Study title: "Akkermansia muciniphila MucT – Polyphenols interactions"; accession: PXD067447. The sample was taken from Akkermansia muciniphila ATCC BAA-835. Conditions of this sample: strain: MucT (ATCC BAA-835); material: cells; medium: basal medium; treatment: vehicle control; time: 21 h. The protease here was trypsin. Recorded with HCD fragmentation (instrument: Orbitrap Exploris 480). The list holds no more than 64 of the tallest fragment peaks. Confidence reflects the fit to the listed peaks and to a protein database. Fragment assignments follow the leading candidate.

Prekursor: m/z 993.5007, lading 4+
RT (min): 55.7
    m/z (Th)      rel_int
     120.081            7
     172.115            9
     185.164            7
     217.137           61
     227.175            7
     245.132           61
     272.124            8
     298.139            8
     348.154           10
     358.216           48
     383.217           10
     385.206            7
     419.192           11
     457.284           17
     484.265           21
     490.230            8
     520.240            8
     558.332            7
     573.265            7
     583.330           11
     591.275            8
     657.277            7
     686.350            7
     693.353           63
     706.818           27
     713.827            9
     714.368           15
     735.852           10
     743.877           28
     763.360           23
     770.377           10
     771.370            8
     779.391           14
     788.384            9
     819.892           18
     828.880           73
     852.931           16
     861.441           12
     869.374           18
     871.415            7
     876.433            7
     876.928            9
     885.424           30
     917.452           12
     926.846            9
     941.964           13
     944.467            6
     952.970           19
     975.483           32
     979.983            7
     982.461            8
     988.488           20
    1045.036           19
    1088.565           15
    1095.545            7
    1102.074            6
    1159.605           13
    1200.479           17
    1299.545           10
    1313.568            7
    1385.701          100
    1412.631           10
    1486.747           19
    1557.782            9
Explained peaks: 383.22 y3, 484.27 y4, 583.33 y5, 714.37 y6, 861.44 y7, 975.48 y8, 1088.57 y9, 1159.61 y10, 1385.70 y12, 693.35 y12(2+), 1486.75 y13, 743.88 y13(2+), 1557.78 y14, 779.39 y14(2+), 852.93 y15(2+), 917.45 y16(2+), 952.97 y17(2+), 988.49 y18(2+), 1045.04 y19(2+), 245.13 b2, 358.22 b3, 457.28 b4, 558.33 b5, 788.38 b7, 735.85 b13(2+), 771.37 b14(2+), 828.88 b15(2+), 941.96 b17(2+), 979.98 y18-17(2+), 770.38 b7-18, 217.14 a2, 227.18 int. II, 272.12 int. AAE, 298.14 int. PEA, 348.15 int. AEF, 385.21 int. IAAE, 419.19 int. AAEF, 120.08 Imm-F
Possible sequences:
1. MIIVTDDPGRENEADLIIAAEFATPEAINFMVTHAR (prob. 99%)
Monoisotopic mass: 3969.9605 Da
Error: +3.3 ppm
Matched intensity: 74%
Protein match: Riboflavin biosynthesis protein RibBA (ribBA, B2UNE8)
Neutral mass: 3969.974 Da
Stretches of unproven order: M1-I2, P8-E13, P25-E26, H34-R36